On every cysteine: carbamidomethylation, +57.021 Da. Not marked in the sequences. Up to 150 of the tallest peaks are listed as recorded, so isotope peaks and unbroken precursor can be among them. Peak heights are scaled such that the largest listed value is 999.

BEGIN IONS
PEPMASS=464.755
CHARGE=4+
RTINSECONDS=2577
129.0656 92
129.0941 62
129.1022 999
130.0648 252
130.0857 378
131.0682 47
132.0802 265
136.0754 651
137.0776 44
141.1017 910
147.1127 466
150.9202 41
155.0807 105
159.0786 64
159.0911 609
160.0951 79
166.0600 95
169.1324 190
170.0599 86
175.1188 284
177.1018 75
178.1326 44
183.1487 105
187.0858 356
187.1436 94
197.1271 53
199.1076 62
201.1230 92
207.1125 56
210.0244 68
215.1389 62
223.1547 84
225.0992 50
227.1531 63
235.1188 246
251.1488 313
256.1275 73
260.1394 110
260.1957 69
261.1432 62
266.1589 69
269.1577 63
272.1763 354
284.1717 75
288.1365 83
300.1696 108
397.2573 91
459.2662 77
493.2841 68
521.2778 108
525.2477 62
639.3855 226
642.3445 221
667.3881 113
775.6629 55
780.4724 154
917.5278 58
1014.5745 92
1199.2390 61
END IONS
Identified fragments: y1+ = 147.11, y2+ = 260.20, y3+ = 397.26, y6+ = 667.39, y7+ = 780.47, y8+ = 917.53, y8++ = 459.27, y9+ = 1014.57, b2+ = 300.17, y1-H2O+ = 129.10, y1-NH3+ = 130.09, y11-H2O++ = 642.34, a2+ = 272.18, int(PGT) = 256.13, W immonium = 159.09, W immonium iso1 = 160.10
Peptide call: IWPGTWTPHIGNVHLK - 99%
Molecular formula: C89H130N24O20
Bonds covered: 8 of 15
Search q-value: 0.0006
Protein: Ankyrin repeat and KH domain-containing protein 1 isoform X1 (LOC108710905, A0A1L8GXE6)
Organism: Xenopus laevis
Measured neutral mass: 1854.991 Da
Order not fixed by the main ion series: I1-W2, P3-T7, G11-V13

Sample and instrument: Sample organism: Xenopus laevis. Experimental condition: material: oocyte lysate, cross-linked, size-exclusion void-volume fractions; time: stage II oocyte. Protein cleavage by trypsin. Acquisition instrument: Q Exactive.